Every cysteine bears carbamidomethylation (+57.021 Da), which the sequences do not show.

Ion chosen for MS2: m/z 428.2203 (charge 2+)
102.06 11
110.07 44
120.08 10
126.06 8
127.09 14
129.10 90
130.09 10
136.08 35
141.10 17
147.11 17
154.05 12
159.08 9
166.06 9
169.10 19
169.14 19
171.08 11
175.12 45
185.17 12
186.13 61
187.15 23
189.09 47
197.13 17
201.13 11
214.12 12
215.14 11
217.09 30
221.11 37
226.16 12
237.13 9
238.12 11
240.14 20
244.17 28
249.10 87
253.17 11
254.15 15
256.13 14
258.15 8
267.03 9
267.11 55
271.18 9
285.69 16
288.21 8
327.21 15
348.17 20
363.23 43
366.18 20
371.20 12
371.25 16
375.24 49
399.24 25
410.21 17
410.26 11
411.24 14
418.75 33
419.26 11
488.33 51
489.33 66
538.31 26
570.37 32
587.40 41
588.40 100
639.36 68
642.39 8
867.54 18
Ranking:
- SETYTVR	strong
Modifications: none
Elemental formula: C36H58N10O14
Precursor neutral mass: 854.426 Da
Residues whose order the peaks leave open: S1-E2, T5-V6
Explained peaks: 102.06 [imm. E] | 136.08 [imm. Y] | 175.12 [y1+] | 189.09 [a2+] | 217.09 [b2+] | 375.24 [y3+] | 538.31 [y4+] | 639.36 [y5+]

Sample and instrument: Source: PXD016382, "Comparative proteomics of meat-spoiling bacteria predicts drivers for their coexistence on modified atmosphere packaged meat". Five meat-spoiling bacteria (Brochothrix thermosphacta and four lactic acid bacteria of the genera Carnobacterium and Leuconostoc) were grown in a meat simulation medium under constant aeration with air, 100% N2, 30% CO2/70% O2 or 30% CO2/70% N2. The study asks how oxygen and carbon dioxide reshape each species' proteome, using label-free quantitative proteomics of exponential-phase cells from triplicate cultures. Conditions of this sample: material: bacterial cells; medium: meat simulation medium; time: exponential growth phase. Digestion enzyme: trypsin. MS/MS on Q Exactive HF-X, fragmentation by HCD.